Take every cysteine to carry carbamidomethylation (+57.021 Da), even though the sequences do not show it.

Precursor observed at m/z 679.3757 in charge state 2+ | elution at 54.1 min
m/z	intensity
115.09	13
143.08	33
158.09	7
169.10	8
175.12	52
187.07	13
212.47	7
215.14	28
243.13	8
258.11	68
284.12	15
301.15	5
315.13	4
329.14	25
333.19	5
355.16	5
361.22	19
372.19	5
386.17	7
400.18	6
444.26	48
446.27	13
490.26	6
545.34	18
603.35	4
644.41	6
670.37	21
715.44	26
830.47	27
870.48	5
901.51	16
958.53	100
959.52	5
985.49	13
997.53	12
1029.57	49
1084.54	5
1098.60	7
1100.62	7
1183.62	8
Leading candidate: ELLDQRIESVR, 99%
Modifications: none
Calculated mass: 1356.7361 Da
Matched intensity: 33%
Bond coverage: 6 of 10
Neutral mass: 1356.737 Da
Annotated peaks: 175.12: y1 +R, 361.22: y3 +SV, 490.26: y4 +E, 603.35: y5 +I, 444.26: y7(2+) +QR, 243.13: b2 +EL, 997.53: b8, 1183.62: b10 +SV, 158.09: y1-NH3, 870.48: y7-NH3, 985.49: y8-NH3, 1098.60: y9-NH3, 215.14: a2, 670.37: parent-H2O(2+)
Likely co-fragmented peptide: AADAAGADAVVLTGR [z=2] - 143.08: b2, 258.11: b3, 329.14: b4, 333.19: y3, 400.18: b5, 545.34: y5, 644.41: y6, 715.44: y7, 901.51: y9, 958.53: y10, 1029.57: y11

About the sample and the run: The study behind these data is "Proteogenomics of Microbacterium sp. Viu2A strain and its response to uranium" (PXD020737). The sample originates from Microbacterium sp. Experimental condition: strain: Viu2A. Protease for the digest: trypsin. The instrument was Q Exactive HF.